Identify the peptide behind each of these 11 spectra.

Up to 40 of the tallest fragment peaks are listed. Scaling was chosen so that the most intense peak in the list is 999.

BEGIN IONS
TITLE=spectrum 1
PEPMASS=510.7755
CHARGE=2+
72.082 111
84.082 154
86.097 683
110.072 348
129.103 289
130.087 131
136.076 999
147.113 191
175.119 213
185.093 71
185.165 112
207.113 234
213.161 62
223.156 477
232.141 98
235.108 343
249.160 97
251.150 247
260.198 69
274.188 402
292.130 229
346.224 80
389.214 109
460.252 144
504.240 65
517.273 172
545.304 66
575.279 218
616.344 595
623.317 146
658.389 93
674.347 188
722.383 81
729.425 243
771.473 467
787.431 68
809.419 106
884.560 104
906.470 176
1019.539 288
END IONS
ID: AGYIVNVER
Match confidence: 99%
Protein's organism: Sordaria macrospora | Measured neutral mass: 1019.536 Da
Explained peaks: Y immonium = 136.076; L/I immonium = 86.097; y_5 = 616.344; y_6 = 729.425; b_3 = 292.130; y_1 = 175.119; y_4 = 517.273; V immonium = 72.082

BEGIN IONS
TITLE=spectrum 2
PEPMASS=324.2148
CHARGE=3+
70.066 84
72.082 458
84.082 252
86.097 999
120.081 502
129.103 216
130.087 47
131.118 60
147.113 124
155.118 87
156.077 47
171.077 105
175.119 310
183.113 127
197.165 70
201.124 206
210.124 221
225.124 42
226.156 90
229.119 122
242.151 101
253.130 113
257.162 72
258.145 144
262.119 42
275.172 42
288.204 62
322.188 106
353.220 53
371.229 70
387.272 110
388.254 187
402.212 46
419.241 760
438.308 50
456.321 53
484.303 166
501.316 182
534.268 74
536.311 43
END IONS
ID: KIELVLQK
Match confidence: 99%
Protein's organism: Sordaria macrospora | Measured neutral mass: 969.623 Da
Explained peaks: L/I immonium = 86.097; V immonium = 72.082; K-17 immonium = 84.082; y_1-18 = 129.103; y_3 = 388.254; y_2-17 = 258.145; y_1 = 147.113; y_2-18 = 257.162; b_3 = 371.229; b_3-18 = 353.220; y_1-17 = 130.087; y_2 = 275.172

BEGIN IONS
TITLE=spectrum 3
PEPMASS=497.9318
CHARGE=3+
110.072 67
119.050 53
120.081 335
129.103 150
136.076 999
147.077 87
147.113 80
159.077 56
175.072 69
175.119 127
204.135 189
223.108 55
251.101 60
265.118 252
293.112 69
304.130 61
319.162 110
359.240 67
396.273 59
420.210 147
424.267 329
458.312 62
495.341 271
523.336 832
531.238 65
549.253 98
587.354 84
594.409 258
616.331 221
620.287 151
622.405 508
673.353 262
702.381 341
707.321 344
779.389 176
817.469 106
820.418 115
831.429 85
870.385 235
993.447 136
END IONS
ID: RGPLVVYSAETDGK
Match confidence: 99%
Protein's organism: Sordaria macrospora | Measured neutral mass: 1490.774 Da
Explained peaks: Y immonium = 136.076; b_5 = 523.336; b_6 = 622.405; y_7 = 707.321; b_4 = 424.267; a_5 = 495.341; a_6 = 594.409; y_8 = 870.385; y_2 = 204.135; y_6 = 620.287; y_1-18 = 129.103; y_4 = 420.210; y_3 = 319.162; y_5 = 549.253; y_1 = 147.113; y_5-18 = 531.238; int YS = 251.101; a_4 = 396.273; int SA = 159.077; int YS-28 = 223.108

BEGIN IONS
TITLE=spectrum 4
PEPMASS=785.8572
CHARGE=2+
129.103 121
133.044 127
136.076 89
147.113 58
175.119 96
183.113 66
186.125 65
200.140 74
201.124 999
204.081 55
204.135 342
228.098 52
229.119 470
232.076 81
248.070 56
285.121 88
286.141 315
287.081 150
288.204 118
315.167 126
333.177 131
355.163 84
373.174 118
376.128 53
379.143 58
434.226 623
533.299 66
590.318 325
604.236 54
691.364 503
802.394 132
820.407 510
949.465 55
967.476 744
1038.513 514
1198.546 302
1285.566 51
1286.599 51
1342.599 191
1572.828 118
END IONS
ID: DLGSC[Carbamidomethyl]AFETGVTEGK
Match confidence: 99%
Protein's organism: Sordaria macrospora | Measured neutral mass: 1569.700 Da
Explained peaks: a_2 = 201.124; y_9 = 967.476; y_4 = 434.226; y_10 = 1038.513; y_8 = 820.407; y_7 = 691.364; b_2 = 229.119; y_2 = 204.135; y_6 = 590.318; b_3 = 286.141; y_11 = 1198.546; y_13 = 1342.599; y_8-18 = 802.394; y_3 = 333.177; C(cam) immonium = 133.044; y_3-18 = 315.167; y_1-18 = 129.103; b_4 = 373.174; b_4-18 = 355.163; int C[Carbamidomethyl]A = 232.076; y_5 = 533.299; y_2-18 = 186.125; int C[Carbamidomethyl]AF = 379.143; y_1 = 147.113; int SC[Carbamidomethyl] = 248.070; int C[Carbamidomethyl]A-28 = 204.081; y_9-18 = 949.465; b_6 = 604.236; int GSC[Carbamidomethyl]A = 376.128; y_12 = 1285.566

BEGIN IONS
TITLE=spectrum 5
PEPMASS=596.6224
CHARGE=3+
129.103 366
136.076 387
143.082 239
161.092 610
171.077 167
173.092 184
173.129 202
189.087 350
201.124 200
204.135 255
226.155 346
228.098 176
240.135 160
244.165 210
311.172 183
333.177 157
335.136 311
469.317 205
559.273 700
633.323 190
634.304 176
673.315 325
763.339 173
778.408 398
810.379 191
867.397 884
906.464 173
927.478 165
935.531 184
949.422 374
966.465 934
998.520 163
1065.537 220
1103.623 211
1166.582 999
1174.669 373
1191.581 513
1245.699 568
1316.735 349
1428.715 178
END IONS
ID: TSGNYVTVVGHNPEEGK
Match confidence: 99%
Protein's organism: Sordaria macrospora | Measured neutral mass: 1786.845 Da
Explained peaks: y_11 = 1166.582; y_9 = 966.465; y_8 = 867.397; y_5 = 559.273; a_2 = 161.092; Y immonium = 136.076; y_1-18 = 129.103; b_2 = 189.087; y_6 = 673.315; int GNY = 335.136; y_2 = 204.135; y_10 = 1065.537; int VT-28 = 173.129; int VT = 201.124; y_7 = 810.379; y_12^2 = 633.323; y_13 = 1428.715; b_3-18 = 228.098; b_2-18 = 171.077; y_3 = 333.177

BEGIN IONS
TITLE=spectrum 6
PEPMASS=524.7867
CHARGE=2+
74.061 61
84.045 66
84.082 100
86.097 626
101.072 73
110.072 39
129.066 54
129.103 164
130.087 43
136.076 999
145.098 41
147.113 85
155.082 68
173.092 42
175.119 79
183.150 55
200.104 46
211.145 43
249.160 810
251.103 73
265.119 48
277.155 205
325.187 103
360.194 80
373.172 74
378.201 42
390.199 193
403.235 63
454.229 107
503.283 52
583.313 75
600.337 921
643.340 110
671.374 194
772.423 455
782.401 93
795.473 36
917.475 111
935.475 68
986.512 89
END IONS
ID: LYTAPLNEK
Match confidence: 99%
Protein's organism: Sordaria macrospora | Measured neutral mass: 1047.559 Da
Explained peaks: Y immonium = 136.076; y_5 = 600.337; a_2 = 249.160; L/I immonium = 86.097; y_7 = 772.423; b_2 = 277.155; y_6 = 671.374; y_3 = 390.199; y_1-18 = 129.103; y_8-18 = 917.475; int PLNE = 454.229; int PLN = 325.187; K-17 immonium = 84.082; y_1 = 147.113; b_3-18 = 360.194; y_5-17 = 583.313; y_3-17 = 373.172; int TA-18 = 155.082; E-18 immonium = 84.045; T immonium = 74.061; int PL-28 = 183.150; y_4 = 503.283; int YT = 265.119; int PL = 211.145; y_1-17 = 130.087; b_3 = 378.201; int TA = 173.092; int TA-28 = 145.098

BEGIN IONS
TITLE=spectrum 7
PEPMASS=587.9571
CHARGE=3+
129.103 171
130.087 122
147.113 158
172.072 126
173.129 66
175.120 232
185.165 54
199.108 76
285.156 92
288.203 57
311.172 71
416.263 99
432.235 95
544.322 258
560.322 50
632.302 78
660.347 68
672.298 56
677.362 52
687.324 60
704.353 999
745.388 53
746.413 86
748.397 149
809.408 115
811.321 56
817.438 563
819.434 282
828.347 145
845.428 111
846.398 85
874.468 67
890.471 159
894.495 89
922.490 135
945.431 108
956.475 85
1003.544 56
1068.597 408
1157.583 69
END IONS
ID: ANDKNESSVIC[Carbamidomethyl]QQLR
Match confidence: 99%
Protein's organism: Sordaria macrospora | Measured neutral mass: 1760.849 Da
Explained peaks: y_5 = 704.353; y_6 = 817.438; y_4 = 544.322; y_1 = 175.120; b_8-18 = 828.347; b_9 = 945.431; y_3 = 416.263; y_5-17 = 687.324; y_2 = 288.203; b_6 = 672.298; y_8 = 1003.544

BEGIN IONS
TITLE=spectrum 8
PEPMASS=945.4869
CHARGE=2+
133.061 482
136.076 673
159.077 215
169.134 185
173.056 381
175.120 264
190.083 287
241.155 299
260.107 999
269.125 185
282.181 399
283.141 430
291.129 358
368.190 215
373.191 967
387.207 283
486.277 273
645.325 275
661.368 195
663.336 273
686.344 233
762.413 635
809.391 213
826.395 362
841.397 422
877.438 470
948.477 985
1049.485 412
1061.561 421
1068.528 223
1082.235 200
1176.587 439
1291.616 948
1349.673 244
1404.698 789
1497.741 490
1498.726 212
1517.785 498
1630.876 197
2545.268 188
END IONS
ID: VC[Carbamidomethyl]ILLDDIADTGNTITR
Match confidence: 99%
Protein's organism: Sordaria macrospora | Measured neutral mass: 1888.959 Da
Explained peaks: b_2 = 260.107; y_9 = 948.477; b_3 = 373.191; y_12 = 1291.616; y_13 = 1404.698; y_7 = 762.413; y_14 = 1517.785; y_8 = 877.438; y_11 = 1176.587; y_10 = 1061.561; int C[Carbamidomethyl]IL = 387.207; b_4 = 486.277; y_1 = 175.120; int TG = 159.077; y_15 = 1630.876; y_6 = 661.368

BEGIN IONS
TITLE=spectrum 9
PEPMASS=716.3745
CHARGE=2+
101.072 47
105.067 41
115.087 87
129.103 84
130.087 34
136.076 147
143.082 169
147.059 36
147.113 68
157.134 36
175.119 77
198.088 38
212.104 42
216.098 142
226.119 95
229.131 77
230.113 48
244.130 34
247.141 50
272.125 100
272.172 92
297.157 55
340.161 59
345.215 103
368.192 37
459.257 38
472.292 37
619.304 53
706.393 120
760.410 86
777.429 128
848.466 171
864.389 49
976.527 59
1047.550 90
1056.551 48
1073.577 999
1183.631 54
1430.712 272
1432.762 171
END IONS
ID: AASQPQAASFSLPR via the M+1 peak
Match confidence: 90%
Measured neutral mass: 1430.734 Da (M+1 peak)
Explained peaks: y_10 = 1073.577; y_8 = 848.466; b_2 = 143.082; int SQ = 216.098; y_7 = 777.429; y_6 = 706.393; int QP = 226.119; y_2 = 272.172; a_2 = 115.087; y_1 = 175.119; b_4-18 = 340.161; y_9 = 976.527; int PQA = 297.157; y_11-18 = 1183.631; y_10-17 = 1056.551; b_3 = 230.113; Q immonium = 101.072; b_3-18 = 212.104; int SQ-18 = 198.088; y_4 = 472.292; int PQAA = 368.192

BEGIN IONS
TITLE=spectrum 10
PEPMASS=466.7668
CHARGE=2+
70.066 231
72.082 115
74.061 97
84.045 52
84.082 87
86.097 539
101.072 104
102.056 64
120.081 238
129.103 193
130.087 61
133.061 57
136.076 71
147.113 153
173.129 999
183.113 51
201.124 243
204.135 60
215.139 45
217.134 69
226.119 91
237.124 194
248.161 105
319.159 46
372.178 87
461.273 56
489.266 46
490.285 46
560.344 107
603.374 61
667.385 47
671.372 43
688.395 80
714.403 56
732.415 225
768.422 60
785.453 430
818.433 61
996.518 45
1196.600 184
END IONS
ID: TVEIEITK
Match confidence: 99%
Protein's organism: Sordaria macrospora | Measured neutral mass: 931.519 Da
Explained peaks: a_2 = 173.129; L/I immonium = 86.097; b_2 = 201.124; y_6 = 732.415; y_1-18 = 129.103; y_1 = 147.113; V immonium = 72.082; y_2 = 248.161; a_1 = 74.061; K-17 immonium = 84.082; int EIE = 372.178; E immonium = 102.056; y_5 = 603.374; y_1-17 = 130.087; b_7-18 = 768.422; y_6-18 = 714.403; E-18 immonium = 84.045; b_2-18 = 183.113; y_4 = 490.285; int IT = 215.139

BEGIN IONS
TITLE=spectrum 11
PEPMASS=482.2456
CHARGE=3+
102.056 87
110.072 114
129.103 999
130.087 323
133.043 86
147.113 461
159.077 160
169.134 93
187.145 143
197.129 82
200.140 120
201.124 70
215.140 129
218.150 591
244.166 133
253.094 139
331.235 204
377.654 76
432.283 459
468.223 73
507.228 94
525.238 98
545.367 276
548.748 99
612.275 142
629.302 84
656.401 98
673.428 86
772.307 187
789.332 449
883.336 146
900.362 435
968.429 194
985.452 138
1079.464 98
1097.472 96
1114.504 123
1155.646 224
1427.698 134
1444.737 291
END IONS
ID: SKDHGSC[Carbamidomethyl]QITIAK
Match confidence: 99%
Protein's organism: Sordaria macrospora | Measured neutral mass: 1443.715 Da
Explained peaks: y_1-18 = 129.103; y_2 = 218.150; y_1 = 147.113; y_4 = 432.283; b_8 = 900.362; y_1-17 = 130.087; y_5 = 545.367; y_3 = 331.235; b_7 = 772.307; b_8-17 = 883.336; int IT-28 = 187.145; b_6 = 612.275; int DH = 253.094; int IT = 215.140; b_10 = 1114.504; y_2-18 = 200.140; H immonium = 110.072; b_10-18^2 = 548.748; b_5 = 525.238; y_6-17 = 656.401; b_10-17 = 1097.472; b_9^2 = 507.228; y_6 = 673.428; C(cam) immonium = 133.043; int IT-18 = 197.129; b_7-18^2 = 377.654; b_4 = 468.223; y_2-17 = 201.124

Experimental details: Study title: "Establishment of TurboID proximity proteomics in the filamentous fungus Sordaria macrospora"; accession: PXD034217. The biological material was derived from Sordaria macrospora. Proteins were digested with trypsin. Acquired on Q Exactive HF. Processing: isotope clusters collapsed and converted to charge 1; other peaks left as measured.